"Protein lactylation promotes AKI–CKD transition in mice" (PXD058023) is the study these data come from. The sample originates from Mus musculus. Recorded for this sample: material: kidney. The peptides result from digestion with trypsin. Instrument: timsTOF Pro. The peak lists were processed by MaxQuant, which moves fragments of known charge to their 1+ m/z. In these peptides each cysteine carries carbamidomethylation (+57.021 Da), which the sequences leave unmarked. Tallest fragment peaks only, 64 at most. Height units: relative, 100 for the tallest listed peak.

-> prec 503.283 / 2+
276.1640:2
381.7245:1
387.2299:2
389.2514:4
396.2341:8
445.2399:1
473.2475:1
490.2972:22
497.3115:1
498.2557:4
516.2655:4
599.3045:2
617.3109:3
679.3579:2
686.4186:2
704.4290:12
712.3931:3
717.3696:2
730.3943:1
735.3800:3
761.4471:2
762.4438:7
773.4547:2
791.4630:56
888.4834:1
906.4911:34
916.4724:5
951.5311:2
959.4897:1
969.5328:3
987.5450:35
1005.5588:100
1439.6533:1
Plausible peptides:
- VDSK(+86.04)TLTR | very likely, 90%
Modifications: hydroxyisobutyrylation on K4
Molecular formula: C42H76N12O16
Share of listed intensity explained: 80%
Bonds covered: 6 of 7
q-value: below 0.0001
Taxon: Mus musculus
Peaks accounted for: 276.1640 [y2]; 387.2299 [y6-H2O^2]; 389.2514 [y3]; 396.2341 [y6^2]; 445.2399 [y7-NH3^2]; 490.2972 [y4]; 498.2557 [b4-H2O]; 516.2655 [b4]; 599.3045 [b5-H2O]; 617.3109 [b5]; 686.4186 [y5-H2O]; 704.4290 [y5]; 712.3931 [b6-H2O]; 730.3943 [b6]; 773.4547 [y6-H2O]; 791.4630 [y6]; 888.4834 [y7-H2O]; 906.4911 [y7]; 1005.5588 [precursor]